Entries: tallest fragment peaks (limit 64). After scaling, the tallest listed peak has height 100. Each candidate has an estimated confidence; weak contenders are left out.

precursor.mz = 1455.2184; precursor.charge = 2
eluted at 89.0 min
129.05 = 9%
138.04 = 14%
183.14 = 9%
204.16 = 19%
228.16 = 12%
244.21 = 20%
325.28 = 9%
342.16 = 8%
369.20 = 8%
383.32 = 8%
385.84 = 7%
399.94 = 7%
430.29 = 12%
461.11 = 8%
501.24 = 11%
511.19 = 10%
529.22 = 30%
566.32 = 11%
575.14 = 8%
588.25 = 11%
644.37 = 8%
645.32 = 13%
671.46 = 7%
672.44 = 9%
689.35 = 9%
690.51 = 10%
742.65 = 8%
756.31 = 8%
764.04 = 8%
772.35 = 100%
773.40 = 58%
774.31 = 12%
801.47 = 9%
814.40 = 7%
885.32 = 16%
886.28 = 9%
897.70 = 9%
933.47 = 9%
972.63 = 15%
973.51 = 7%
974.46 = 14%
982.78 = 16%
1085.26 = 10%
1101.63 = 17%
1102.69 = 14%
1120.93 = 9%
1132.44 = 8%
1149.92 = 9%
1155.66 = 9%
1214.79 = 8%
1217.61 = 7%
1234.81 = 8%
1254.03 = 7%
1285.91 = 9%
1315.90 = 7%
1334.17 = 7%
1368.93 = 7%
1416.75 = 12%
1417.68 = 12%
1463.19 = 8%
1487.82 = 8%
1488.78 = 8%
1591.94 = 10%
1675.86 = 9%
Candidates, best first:
  LNLSNFEDSTLSTATTLESIPSSAGEPK (99%)
Molecular formula: C124H201N31O49; Mass error: +1.1 ppm; Matched intensity: 55%; Source protein: Synaptotagmin-7 (Syt7, A0A498WGM0); Residues: 188-215; Measured neutral mass: 2908.422 Da
Peaks accounted for: [(244.21, "y2"), (430.29, "y4"), (501.24, "y5"), (588.25, "y6"), (772.35, "y8"), (885.32, "y9"), (972.63, "y10"), (1101.63, "y11"), (1214.79, "y12"), (1315.90, "y13"), (1416.75, "y14"), (1487.82, "y15"), (1675.86, "y17"), (228.16, "b2"), (689.35, "b6"), (933.47, "b8"), (1234.81, "b11"), (129.05, "y1-H2O"), (671.46, "b6-H2O"), (672.44, "b6-NH3"), (801.47, "b7-NH3"), (1217.61, "b11-NH3"), (773.40, "y8 isotope"), (886.28, "y9 isotope"), (973.51, "y10 isotope"), (1102.69, "y11 isotope"), (1417.68, "y14 isotope"), (1488.78, "y15 isotope")]

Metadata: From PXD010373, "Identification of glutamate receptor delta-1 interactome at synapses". The sample comes from Mus musculus. Proteins were digested with trypsin. How were the spectra acquired? On Orbitrap Fusion Lumos, using HCD. Fragments were measured at unit resolution, so match them within 0.5 m/z.